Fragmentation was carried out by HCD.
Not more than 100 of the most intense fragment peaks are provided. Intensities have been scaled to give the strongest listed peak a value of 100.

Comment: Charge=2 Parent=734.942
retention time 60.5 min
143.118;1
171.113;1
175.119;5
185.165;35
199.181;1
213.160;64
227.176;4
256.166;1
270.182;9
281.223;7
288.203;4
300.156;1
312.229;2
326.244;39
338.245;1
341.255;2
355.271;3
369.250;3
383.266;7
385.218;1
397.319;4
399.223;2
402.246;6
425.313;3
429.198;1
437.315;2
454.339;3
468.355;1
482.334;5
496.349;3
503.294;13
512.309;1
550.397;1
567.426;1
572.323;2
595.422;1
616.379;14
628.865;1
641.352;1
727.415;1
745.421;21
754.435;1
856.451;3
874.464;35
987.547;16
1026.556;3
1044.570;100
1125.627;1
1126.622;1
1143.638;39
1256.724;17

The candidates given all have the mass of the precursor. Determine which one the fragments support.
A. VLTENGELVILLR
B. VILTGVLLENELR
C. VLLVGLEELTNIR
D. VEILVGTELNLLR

C, peptide VLLVGLEELTNIR.

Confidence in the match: very strong, 99%
Peak labels:
175.119: y1
288.203: y2
402.246: y3
503.294: y4
616.379: y5
745.421: y6
874.464: y7
987.547: y8
1044.570: y9
1143.638: y10
572.323: y10^2
1256.724: y11
628.865: y11^2
213.160: b2
326.244: b3
425.313: b4
482.334: b5
595.422: b6
385.218: y3-NH3
727.415: y6-H2O
856.451: y7-H2O
1026.556: y9-H2O
1125.627: y10-H2O
1126.622: y10-NH3
185.165: a2
397.319: a4
454.339: a5
567.426: a6
143.118: int(GL-CO)
171.113: int(GL)
199.181: int(LL-CO)
227.176: int(LL)
270.182: int(LVG)
300.156: int(GLE)
383.266: int(LLVG)
399.223: int(VGLE)
429.198: int(GLEE)